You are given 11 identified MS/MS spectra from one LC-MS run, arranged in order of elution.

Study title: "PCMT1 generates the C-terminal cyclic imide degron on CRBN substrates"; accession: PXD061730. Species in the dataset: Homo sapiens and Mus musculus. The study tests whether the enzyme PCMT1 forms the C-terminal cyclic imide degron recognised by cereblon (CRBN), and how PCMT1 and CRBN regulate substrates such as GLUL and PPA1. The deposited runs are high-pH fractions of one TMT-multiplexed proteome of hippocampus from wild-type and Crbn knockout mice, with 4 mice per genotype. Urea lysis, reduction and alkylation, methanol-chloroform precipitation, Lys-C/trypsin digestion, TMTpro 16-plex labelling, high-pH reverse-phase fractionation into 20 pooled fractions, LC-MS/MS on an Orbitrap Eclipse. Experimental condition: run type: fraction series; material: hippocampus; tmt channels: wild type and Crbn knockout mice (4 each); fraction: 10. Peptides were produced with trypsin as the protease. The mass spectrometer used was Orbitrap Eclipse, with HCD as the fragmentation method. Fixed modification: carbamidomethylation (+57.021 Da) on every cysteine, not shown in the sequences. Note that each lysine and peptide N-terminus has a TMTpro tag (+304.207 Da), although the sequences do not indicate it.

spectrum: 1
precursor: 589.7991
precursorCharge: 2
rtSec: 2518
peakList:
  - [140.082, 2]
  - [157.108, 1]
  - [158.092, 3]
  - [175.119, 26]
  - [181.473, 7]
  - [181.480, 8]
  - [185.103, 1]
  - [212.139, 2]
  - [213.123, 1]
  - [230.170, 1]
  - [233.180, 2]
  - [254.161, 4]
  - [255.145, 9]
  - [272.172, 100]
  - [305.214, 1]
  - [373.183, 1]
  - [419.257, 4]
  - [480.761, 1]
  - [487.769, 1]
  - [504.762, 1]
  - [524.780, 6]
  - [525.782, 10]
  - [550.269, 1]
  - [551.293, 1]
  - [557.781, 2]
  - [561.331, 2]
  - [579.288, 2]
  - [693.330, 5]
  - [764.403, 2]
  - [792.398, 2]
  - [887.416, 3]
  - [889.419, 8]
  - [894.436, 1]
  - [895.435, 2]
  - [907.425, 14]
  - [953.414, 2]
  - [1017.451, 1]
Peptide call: NCNVDPR
Match probability: 98%
Precursor error: +0.2 ppm | Bonds covered: 6 of 6
Peak annotations: y1-H2O = 157.11 | y1-NH3 = 158.09 | y1 = 175.12 | y2-H2O = 254.16 | y2-NH3 = 255.15 | y2 = 272.17 | tag ion = 305.21 | b1 = 419.26 | a2 = 551.29 | b2 = 579.29 | b3 = 693.33 | a4 = 764.40 | b4 = 792.40 | b5-H2O = 889.42 | b5 = 907.43

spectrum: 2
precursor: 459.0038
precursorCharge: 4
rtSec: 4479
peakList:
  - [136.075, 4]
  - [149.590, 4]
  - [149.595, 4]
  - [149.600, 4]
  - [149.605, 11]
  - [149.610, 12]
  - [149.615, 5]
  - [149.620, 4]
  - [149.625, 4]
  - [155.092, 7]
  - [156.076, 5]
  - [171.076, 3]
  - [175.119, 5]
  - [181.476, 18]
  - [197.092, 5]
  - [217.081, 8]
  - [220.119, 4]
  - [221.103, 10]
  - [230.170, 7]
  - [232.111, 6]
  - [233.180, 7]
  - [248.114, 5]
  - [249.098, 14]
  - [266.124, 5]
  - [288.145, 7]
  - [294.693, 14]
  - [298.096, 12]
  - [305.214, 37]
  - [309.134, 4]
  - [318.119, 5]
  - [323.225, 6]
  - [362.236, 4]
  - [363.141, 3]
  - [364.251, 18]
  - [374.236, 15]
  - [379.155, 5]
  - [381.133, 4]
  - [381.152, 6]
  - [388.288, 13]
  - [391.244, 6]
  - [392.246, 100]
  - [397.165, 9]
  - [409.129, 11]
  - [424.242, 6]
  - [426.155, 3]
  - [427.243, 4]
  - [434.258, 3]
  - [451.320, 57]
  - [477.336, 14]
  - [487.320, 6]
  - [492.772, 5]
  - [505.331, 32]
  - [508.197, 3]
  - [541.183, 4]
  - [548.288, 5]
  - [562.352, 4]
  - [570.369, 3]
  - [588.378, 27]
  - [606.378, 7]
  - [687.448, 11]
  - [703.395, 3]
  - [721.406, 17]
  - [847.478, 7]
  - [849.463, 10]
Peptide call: SLTDQHCVHK
Match probability: 99%
Precursor error: +0.1 ppm | Bonds covered: 9 of 9
Peak annotations: internal TD = 217.08 | internal QH = 266.12 | y2(2+) = 294.69 | internal HC = 298.10 | tag ion = 305.21 | a1 = 364.25 | internal DQH = 381.15 | b1 = 392.25 | internal HCV = 397.17 | y4(2+) = 424.24 | internal QHC = 426.16 | y1 = 451.32 | a2 = 477.34 | b2-H2O = 487.32 | y5(2+) = 492.77 | b2 = 505.33 | internal DQHC = 541.18 | y6-NH3(2+) = 548.29 | y2-H2O = 570.37 | y2 = 588.38 | b3 = 606.38 | y3 = 687.45 | b4-H2O = 703.40 | b4 = 721.41 | y4 = 847.48 | b5 = 849.46

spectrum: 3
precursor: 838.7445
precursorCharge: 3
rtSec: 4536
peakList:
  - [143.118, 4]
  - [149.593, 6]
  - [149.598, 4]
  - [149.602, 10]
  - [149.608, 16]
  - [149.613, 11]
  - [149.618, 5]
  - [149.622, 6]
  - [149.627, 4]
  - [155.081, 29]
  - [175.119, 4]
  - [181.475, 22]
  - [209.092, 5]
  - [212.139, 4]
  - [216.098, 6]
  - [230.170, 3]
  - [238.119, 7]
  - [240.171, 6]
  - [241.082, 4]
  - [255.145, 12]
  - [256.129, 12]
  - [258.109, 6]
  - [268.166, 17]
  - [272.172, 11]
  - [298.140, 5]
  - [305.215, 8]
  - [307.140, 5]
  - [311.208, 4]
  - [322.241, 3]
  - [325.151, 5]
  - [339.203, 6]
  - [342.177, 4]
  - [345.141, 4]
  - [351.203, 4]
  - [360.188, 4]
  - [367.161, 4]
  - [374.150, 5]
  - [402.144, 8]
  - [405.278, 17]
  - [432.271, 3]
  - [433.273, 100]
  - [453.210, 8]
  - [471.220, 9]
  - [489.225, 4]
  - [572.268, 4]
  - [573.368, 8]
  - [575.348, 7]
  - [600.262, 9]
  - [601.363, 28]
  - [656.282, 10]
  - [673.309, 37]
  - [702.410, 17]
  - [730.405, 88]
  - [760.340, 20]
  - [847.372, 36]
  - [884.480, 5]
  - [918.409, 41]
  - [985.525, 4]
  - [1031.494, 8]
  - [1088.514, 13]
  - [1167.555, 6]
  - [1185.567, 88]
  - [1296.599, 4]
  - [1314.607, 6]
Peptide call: QPAEPGTSQEPGLASSPSGCPR
Match probability: 99%
Precursor error: -1.0 ppm | Bonds covered: 16 of 21 | Protein match: ATP-binding cassette sub-family A member 2 (Abca2, P41234)
Peak annotations: internal PG = 155.08 | y1 = 175.12 | internal SQ = 216.10 | internal PGT-H2O = 238.12 | y2-NH3 = 255.15 | internal PGT = 256.13 | internal QE = 258.11 | internal PGL = 268.17 | y2 = 272.17 | internal PAE = 298.14 | tag ion = 305.22 | internal PGLA = 339.20 | internal SQE = 345.14 | internal PSGC = 402.14 | a1 = 405.28 | b1 = 433.27 | internal PGTSQ = 471.22 | y4 = 489.23 | a3 = 573.37 | internal PGTSQE = 600.26 | b3 = 601.36 | y6-NH3 = 656.28 | y6 = 673.31 | a4 = 702.41 | b4 = 730.41 | y7 = 760.34 | y8 = 847.37 | b6 = 884.48 | y9 = 918.41 | b7 = 985.53 | y10 = 1031.49 | y11 = 1088.51 | y12-H2O = 1167.56 | y12 = 1185.57 | y13-H2O = 1296.60 | y13 = 1314.61

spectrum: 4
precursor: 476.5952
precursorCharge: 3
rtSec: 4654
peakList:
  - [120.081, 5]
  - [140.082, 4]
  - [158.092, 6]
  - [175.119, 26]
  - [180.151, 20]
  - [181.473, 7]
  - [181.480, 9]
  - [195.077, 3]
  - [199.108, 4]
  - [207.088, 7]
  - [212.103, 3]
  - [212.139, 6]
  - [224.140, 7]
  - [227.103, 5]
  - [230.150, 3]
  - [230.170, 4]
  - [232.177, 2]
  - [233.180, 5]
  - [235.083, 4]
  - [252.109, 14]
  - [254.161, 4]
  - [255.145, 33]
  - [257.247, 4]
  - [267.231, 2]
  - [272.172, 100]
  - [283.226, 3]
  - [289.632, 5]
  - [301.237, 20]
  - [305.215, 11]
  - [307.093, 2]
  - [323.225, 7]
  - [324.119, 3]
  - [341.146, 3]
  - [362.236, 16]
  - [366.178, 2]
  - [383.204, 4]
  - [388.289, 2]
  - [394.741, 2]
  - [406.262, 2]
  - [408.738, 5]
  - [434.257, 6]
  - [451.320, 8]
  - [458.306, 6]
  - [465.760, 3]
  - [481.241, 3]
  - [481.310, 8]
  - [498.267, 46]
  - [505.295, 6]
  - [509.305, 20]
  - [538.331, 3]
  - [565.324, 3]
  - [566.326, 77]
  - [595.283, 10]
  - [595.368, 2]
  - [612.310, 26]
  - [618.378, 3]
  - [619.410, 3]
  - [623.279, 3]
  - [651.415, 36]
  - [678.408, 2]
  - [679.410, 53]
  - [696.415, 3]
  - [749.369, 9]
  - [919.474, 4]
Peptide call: GFGLHNPEPR
Match probability: 99%
Precursor error: -0.3 ppm | Bonds covered: 8 of 9 | Protein match: Inactive dipeptidyl peptidase 10 (Dpp10, Q6NXK7)
Peak annotations: immonium F = 120.08 | y1-NH3 = 158.09 | y1 = 175.12 | internal PE-CO = 199.11 | internal NP = 212.10 | internal PE = 227.10 | internal HN = 252.11 | y2-H2O = 254.16 | y2-NH3 = 255.15 | y2 = 272.17 | tag ion = 305.22 | internal NPE = 341.15 | b1 = 362.24 | y3-H2O = 383.20 | b5(2+) = 408.74 | b6(2+) = 465.76 | y4-NH3 = 481.24 | a2 = 481.31 | y4 = 498.27 | b2 = 509.31 | a3 = 538.33 | b3 = 566.33 | y5-NH3 = 595.28 | y5 = 612.31 | a4 = 651.42 | b4 = 679.41 | y6 = 749.37 | y8 = 919.47

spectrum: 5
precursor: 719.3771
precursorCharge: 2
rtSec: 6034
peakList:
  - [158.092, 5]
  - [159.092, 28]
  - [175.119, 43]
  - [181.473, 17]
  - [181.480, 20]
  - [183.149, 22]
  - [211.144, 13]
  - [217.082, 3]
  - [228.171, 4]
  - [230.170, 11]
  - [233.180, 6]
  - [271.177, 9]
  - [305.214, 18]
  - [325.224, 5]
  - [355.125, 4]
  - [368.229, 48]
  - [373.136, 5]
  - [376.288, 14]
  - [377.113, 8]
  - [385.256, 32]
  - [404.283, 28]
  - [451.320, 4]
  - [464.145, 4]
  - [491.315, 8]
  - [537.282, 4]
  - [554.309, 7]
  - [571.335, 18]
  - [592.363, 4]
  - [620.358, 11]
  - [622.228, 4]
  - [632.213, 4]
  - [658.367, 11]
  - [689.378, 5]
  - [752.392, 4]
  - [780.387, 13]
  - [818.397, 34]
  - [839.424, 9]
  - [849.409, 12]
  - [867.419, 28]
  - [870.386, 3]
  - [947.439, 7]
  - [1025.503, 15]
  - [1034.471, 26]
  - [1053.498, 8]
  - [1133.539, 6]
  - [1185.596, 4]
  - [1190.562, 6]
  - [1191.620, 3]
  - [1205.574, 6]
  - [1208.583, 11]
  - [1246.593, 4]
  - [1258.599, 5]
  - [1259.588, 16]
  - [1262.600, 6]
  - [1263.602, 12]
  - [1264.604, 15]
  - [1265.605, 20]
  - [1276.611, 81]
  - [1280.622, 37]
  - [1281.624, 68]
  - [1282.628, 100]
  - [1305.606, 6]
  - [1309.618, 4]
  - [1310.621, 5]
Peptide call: VSECSWPIR
Match probability: 99%
Precursor error: -0.7 ppm | Bonds covered: 7 of 8
Peak annotations: y1-NH3 = 158.09 | immonium W = 159.09 | y1 = 175.12 | y2-NH3 = 271.18 | tag ion = 305.21 | y3-NH3 = 368.23 | a1 = 376.29 | internal SEC = 377.11 | y3 = 385.26 | b1 = 404.28 | internal SECS = 464.15 | b2 = 491.32 | y4-NH3 = 554.31 | y4 = 571.34 | a3 = 592.36 | b3 = 620.36 | y5 = 658.37 | a4 = 752.39 | b4 = 780.39 | y6 = 818.40 | a5 = 839.42 | b5-H2O = 849.41 | b5 = 867.42 | y7 = 947.44 | a6 = 1025.50 | y8 = 1034.47 | b6 = 1053.50

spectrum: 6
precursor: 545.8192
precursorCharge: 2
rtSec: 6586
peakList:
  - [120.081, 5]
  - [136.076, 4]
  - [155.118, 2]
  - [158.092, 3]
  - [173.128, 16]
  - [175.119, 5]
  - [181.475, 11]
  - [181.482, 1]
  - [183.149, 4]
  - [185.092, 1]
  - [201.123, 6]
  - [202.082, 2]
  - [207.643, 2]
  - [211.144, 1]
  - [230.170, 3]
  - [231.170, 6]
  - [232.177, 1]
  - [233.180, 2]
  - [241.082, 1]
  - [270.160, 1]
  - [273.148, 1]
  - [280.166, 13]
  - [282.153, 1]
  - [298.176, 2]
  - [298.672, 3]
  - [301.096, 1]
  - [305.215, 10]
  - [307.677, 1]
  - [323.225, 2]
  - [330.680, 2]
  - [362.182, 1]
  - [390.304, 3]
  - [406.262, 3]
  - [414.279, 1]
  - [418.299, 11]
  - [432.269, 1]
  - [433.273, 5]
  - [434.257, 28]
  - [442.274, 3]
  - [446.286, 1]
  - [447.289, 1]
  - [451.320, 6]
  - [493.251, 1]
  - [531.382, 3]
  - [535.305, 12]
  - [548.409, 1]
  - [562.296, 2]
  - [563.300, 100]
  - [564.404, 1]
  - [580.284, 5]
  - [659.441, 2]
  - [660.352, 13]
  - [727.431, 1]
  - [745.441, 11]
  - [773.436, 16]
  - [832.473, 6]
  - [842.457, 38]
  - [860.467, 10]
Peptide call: EEPLSIV
Match probability: 85%
Precursor error: -0.4 ppm | Bonds covered: 5 of 6 | Protein match: High mobility group nucleosome-binding domain-containing protein 5 (Hmgn5, Q9JL35)
Peak annotations: internal LS-CO = 173.13 | internal PL-CO = 183.15 | internal LS = 201.12 | internal PL = 211.14 | y2 = 231.17 | internal PLS-H2O = 280.17 | internal PLS = 298.18 | tag ion = 305.22 | a1 = 406.26 | b1 = 434.26 | a2 = 535.31 | b2 = 563.30 | b3 = 660.35 | a4 = 745.44 | b4 = 773.44 | a5 = 832.47 | b5-H2O = 842.46 | b5 = 860.47

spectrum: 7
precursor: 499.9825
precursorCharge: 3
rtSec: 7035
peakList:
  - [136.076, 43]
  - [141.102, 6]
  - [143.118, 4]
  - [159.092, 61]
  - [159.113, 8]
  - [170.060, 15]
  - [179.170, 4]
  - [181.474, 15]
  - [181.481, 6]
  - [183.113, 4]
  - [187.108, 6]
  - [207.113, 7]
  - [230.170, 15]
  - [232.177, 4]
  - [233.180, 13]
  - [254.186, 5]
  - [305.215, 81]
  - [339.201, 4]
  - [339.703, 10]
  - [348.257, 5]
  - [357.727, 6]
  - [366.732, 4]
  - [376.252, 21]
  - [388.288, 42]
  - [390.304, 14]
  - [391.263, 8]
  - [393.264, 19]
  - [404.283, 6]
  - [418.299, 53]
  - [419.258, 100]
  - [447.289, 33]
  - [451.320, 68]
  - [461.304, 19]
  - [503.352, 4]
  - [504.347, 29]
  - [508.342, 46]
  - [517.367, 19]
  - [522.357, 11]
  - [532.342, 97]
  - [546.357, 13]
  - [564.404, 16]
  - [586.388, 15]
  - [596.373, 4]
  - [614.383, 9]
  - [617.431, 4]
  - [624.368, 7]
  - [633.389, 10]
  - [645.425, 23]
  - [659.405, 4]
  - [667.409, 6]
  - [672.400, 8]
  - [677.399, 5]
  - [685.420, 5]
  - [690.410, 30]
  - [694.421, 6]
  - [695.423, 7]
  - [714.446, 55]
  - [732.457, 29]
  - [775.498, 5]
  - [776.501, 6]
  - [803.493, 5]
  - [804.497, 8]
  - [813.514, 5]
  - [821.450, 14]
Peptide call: LVCSGLLK
Match probability: 99%
Precursor error: +0.7 ppm | Bonds covered: 6 of 7
Peak annotations: tag ion = 305.22 | a1 = 390.30 | b1 = 418.30 | y1 = 451.32 | b2 = 517.37 | y2 = 564.40 | b3 = 677.40 | b5 = 821.45

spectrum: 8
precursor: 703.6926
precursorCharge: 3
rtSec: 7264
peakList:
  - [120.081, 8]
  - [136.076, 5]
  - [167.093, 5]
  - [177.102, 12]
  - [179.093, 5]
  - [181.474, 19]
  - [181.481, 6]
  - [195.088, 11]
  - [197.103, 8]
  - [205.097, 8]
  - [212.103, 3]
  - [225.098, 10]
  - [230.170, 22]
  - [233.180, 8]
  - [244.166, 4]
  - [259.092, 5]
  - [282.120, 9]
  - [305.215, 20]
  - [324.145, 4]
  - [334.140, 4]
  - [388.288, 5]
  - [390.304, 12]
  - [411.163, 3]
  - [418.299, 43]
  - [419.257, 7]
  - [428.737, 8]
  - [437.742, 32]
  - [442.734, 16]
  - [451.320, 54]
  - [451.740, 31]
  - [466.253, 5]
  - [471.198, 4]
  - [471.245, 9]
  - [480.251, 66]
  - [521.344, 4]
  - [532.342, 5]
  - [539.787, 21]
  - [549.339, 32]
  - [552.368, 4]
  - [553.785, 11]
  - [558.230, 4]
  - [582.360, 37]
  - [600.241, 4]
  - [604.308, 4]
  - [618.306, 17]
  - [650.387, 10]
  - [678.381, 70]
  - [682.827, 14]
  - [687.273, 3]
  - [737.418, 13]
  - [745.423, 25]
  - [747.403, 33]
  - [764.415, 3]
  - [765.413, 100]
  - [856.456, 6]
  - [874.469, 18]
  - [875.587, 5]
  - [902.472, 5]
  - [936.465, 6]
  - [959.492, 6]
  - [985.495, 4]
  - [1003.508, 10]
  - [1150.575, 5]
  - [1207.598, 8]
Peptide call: LMESHGFEEYMK
Match probability: 99%
Precursor error: -0.4 ppm | Bonds covered: 11 of 11 | Protein match: Fatty acid-binding protein 5 (Fabp5, Q05816)
Peak annotations: immonium F = 120.08 | immonium Y = 136.08 | internal HG-CO = 167.09 | internal GF-CO = 177.10 | internal HG = 195.09 | internal SH-CO = 197.10 | internal GF = 205.10 | internal SH = 225.10 | internal EE = 259.09 | internal SHG = 282.12 | tag ion = 305.22 | internal GFE = 334.14 | a1 = 390.30 | internal ESHG = 411.16 | b1 = 418.30 | b5-H2O(2+) = 442.73 | y1 = 451.32 | b5(2+) = 451.74 | internal HGFE = 471.20 | b6-H2O(2+) = 471.25 | b6(2+) = 480.25 | a2 = 521.34 | b2 = 549.34 | b7(2+) = 553.79 | y2 = 582.36 | y7(2+) = 604.31 | b8(2+) = 618.31 | a3 = 650.39 | b3 = 678.38 | b9(2+) = 682.83 | a4 = 737.42 | y3 = 745.42 | b4-H2O = 747.40 | b4 = 765.41 | y4-H2O = 856.46 | y4 = 874.47 | b5 = 902.47 | b6 = 959.49 | y5-H2O = 985.50 | y5 = 1003.51 | y6 = 1150.58 | y7 = 1207.60

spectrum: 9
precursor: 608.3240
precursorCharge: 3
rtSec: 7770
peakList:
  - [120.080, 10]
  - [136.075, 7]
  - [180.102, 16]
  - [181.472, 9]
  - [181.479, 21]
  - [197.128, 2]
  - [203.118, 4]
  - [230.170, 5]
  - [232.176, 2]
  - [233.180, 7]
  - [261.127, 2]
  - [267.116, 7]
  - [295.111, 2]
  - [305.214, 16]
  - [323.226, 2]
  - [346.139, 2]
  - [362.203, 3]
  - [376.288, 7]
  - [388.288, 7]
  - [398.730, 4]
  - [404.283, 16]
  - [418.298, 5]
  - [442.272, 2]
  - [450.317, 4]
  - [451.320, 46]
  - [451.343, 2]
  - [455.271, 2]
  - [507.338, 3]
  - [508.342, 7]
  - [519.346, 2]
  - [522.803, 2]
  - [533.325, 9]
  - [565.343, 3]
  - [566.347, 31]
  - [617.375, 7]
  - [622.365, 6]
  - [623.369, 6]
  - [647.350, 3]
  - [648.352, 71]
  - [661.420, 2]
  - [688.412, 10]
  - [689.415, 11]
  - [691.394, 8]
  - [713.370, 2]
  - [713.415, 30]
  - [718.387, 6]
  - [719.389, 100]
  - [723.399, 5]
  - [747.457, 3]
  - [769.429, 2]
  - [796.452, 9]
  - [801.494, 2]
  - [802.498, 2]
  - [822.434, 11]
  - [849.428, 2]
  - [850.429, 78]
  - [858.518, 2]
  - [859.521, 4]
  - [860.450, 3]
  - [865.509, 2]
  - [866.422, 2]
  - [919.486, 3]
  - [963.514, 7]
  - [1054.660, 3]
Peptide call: VEDAMLM(ox)FDK
Match probability: 99%
Precursor error: -0.0 ppm | Bonds covered: 9 of 9
Peak annotations: immonium F = 120.08 | internal LM(ox) = 261.13 | internal M(ox)F-CO = 267.12 | internal M(ox)F = 295.11 | tag ion = 305.21 | a1 = 376.29 | b1 = 404.28 | y1 = 451.32 | b2 = 533.33 | y2 = 566.35 | b3 = 648.35 | a4 = 691.39 | y3 = 713.42 | b4 = 719.39 | y4-CH4SO = 796.45 | a5 = 822.43 | b5 = 850.43 | y4 = 860.45 | b6 = 963.51

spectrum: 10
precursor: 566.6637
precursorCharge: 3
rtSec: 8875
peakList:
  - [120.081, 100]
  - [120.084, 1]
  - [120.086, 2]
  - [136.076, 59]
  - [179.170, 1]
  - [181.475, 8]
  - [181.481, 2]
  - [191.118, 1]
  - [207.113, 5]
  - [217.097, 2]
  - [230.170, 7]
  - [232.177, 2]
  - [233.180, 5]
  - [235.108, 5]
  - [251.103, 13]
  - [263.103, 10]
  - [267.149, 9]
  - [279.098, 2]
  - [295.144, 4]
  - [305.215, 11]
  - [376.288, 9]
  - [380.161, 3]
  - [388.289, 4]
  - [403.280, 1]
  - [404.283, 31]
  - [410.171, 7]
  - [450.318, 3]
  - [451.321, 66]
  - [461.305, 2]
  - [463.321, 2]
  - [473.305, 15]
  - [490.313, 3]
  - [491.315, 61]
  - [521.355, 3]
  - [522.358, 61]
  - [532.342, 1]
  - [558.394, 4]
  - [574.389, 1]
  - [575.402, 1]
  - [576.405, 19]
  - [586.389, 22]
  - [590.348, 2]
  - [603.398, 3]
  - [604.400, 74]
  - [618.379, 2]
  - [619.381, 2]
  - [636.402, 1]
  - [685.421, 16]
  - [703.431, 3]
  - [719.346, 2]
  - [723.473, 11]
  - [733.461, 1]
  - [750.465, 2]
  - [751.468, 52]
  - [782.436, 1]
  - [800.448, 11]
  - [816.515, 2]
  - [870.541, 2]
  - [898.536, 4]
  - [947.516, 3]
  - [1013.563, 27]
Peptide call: VSIFFDYAK
Match probability: 99%
Precursor error: +0.4 ppm | Bonds covered: 8 of 8 | Protein match: V-type proton ATPase subunit H (Atp6v1h, Q8BVE3)
Peak annotations: immonium F = 120.08 | immonium Y = 136.08 | internal YA-CO = 207.11 | internal YA = 235.11 | internal DY-CO = 251.10 | internal FD = 263.10 | internal FF-CO = 267.15 | internal DY = 279.10 | internal FF = 295.14 | tag ion = 305.22 | a1 = 376.29 | b1 = 404.28 | internal FFD = 410.17 | y1 = 451.32 | a2 = 463.32 | b2-H2O = 473.31 | b2 = 491.32 | y2 = 522.36 | a3 = 576.41 | b3-H2O = 586.39 | b3 = 604.40 | y3 = 685.42 | a4 = 723.47 | b4-H2O = 733.46 | b4 = 751.47 | y4-H2O = 782.44 | y4 = 800.45 | a5 = 870.54 | b5 = 898.54 | y5 = 947.52 | b6 = 1013.56

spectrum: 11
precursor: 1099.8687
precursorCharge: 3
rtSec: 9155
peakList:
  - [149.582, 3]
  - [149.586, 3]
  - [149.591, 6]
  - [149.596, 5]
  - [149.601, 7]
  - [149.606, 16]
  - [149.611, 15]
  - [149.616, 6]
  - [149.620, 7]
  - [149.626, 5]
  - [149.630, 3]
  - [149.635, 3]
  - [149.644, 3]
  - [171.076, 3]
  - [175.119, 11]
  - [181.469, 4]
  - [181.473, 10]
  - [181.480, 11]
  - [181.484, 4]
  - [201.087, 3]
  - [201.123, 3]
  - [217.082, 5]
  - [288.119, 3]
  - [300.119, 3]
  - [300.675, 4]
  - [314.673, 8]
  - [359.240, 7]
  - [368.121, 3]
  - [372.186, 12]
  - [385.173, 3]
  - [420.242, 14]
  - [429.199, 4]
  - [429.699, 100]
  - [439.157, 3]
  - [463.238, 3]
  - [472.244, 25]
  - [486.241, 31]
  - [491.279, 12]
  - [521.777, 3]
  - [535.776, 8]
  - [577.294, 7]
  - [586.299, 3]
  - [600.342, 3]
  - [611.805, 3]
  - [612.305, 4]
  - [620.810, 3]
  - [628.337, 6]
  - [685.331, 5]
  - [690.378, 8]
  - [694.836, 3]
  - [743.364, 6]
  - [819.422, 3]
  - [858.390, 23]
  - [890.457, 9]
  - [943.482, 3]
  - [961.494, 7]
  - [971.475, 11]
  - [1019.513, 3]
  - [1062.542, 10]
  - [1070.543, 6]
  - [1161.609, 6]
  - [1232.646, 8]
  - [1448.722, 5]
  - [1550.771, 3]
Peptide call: DAHDDIVTSEVDFTSEAVTAAETTEALR
Match probability: 99%
Precursor error: -0.4 ppm | Bonds covered: 18 of 27 | Protein match: A-kinase anchor protein 12 (Akap12, Q9WTQ5)
Peak annotations: y1 = 175.12 | internal EA = 201.09 | internal VT = 201.12 | internal SE = 217.08 | internal SEA = 288.12 | b3(2+) = 314.67 | y3 = 359.24 | internal HDD = 368.12 | b4(2+) = 372.19 | b1 = 420.24 | b5(2+) = 429.70 | internal AHDD = 439.16 | y9-H2O(2+) = 472.24 | b6(2+) = 486.24 | b2 = 491.28 | b7(2+) = 535.78 | b8-H2O(2+) = 577.29 | b8(2+) = 586.30 | a3 = 600.34 | b9-H2O(2+) = 620.81 | b3 = 628.34 | b10-H2O(2+) = 685.33 | y6 = 690.38 | b4 = 743.36 | y7 = 819.42 | b5 = 858.39 | y8 = 890.46 | y9-H2O = 943.48 | y9 = 961.49 | b6 = 971.48 | y10 = 1062.54 | b7 = 1070.54 | y11 = 1161.61 | y12 = 1232.65 | y14 = 1448.72